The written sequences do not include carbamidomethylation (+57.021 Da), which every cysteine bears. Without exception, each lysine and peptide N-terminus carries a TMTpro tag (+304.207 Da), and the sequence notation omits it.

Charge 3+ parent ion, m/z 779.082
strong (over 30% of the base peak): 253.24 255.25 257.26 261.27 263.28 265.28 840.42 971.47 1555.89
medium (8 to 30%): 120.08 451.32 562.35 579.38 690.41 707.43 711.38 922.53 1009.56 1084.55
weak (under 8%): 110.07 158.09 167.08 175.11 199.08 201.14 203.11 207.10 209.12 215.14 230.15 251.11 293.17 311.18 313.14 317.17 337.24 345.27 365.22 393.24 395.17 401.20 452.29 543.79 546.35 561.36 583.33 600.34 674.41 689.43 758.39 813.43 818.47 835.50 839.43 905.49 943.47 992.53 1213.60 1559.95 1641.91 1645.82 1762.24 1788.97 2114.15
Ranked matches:
#1 FMQEMIELSSQQQK: very high
PTMs: only the fixed ones | Chemical formula: C89[13C]14H169N21[15N]4O31S2 | Monoisotopic mass: 2334.2209 Da | Cleavages seen: 13 of 13 | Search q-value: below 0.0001 | Measured neutral mass: 2334.224 Da
Peak identities: 120.08 -> imm F, 451.32 -> y1, 452.29 -> b1, 562.35 -> y2-NH3, 579.38 -> y2, 583.33 -> b2, 689.43 -> y3-H2O, 690.41 -> y3-NH3, 707.43 -> y3, 711.38 -> b3, 818.47 -> y4-NH3, 835.50 -> y4, 840.42 -> b4, 905.49 -> y5-NH3, 922.53 -> y5, 943.47 -> a5, 971.47 -> b5, 992.53 -> y6-NH3, 1009.56 -> y6, 1084.55 -> b6, 1213.60 -> b7

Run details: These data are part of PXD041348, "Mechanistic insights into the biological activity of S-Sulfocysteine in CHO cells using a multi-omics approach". The sample is from Cricetulus griseus. Proteolytic enzyme: trypsin. Instrument for these spectra: timsTOF Pro.